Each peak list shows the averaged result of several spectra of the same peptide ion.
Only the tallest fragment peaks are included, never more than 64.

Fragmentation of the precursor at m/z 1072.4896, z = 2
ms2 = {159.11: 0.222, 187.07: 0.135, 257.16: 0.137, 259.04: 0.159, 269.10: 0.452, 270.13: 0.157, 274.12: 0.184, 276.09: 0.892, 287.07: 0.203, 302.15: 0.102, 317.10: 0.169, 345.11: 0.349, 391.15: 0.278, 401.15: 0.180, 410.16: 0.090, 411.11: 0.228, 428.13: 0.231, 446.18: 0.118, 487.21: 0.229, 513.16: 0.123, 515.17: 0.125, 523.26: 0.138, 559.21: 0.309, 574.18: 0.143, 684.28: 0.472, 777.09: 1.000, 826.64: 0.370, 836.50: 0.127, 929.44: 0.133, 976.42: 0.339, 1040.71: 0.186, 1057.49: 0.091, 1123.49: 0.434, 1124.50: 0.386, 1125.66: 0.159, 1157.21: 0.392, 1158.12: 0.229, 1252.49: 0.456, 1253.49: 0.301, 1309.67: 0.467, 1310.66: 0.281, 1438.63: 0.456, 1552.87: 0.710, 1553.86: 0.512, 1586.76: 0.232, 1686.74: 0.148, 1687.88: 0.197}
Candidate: ESGAITFWEFYEGHVDTR (prob. 99%)
Modified residues: none
Calculated monoisotopic mass: 2142.9647 Da
Matched intensity: 41%
Residues whose order the peaks leave open: E1-G3, Y11-E12, G13-V15, T17-R18
Peak assignments: 276.09 is y2, 391.15 is y3, 684.28 is y6, 976.42 is y8, 1123.49 is y9, 1252.49 is y10, 1438.63 is y11, 1686.74 is y13, 274.12 is b3, 345.11 is b4, 559.21 is b6, 259.04 is y2-17, 317.10 is a4, 159.11 is Imm-W, 1124.50 is y9 iso1, 1253.49 is y10 iso1

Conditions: The sample was sourced from Zea mays. Frag. method: HCD. Fragments were measured at unit resolution, so match them within 0.5 m/z.